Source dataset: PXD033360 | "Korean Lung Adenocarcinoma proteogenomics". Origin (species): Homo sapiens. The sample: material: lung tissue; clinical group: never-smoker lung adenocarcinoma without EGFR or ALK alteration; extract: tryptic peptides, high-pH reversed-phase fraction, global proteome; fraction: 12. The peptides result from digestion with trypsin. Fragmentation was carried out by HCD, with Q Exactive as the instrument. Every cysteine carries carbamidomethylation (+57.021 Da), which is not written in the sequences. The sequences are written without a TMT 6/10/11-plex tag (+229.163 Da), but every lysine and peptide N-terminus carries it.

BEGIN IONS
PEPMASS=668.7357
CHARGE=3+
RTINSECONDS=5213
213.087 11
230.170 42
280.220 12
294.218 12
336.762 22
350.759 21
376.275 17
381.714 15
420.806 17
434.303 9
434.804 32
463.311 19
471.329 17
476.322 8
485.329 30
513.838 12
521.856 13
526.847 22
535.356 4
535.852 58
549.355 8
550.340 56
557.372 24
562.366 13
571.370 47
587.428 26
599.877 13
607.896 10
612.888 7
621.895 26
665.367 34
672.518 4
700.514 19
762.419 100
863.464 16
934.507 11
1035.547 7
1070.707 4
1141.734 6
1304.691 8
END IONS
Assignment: KLPATTATPDSSK
Confidence: 99%
Theoretical neutral mass: 2003.1871 Da
Intensity explained: 81%
Backbone bonds with an ion: 11 of 12
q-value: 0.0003
Protein match: SH3 domain-containing kinase-binding protein 1 (SH3KBP1, Q96B97)
Residues: 247-259
Taxon: Homo sapiens
Marked peaks: y1 at 376.28 | y2 at 463.31 | y3 at 550.34 | y4 at 665.37 | y5 at 762.42 | y5++ at 381.71 | y6 at 863.46 | y7 at 934.51 | y8 at 1035.55 | y11 at 1304.69 | b1 at 587.43 | b1++ at 294.22 | b2 at 700.51 | b2++ at 350.76 | b4++ at 434.80 | b5++ at 485.33 | b6 at 1070.71 | b6++ at 535.85 | b7 at 1141.73 | b7++ at 571.37 | b8++ at 621.90 | b5-H2O++ at 476.32 | b6-H2O++ at 526.85 | b7-H2O++ at 562.37 | b8-H2O++ at 612.89 | a2 at 672.52 | internal-PD at 213.09 | tag ion at 230.17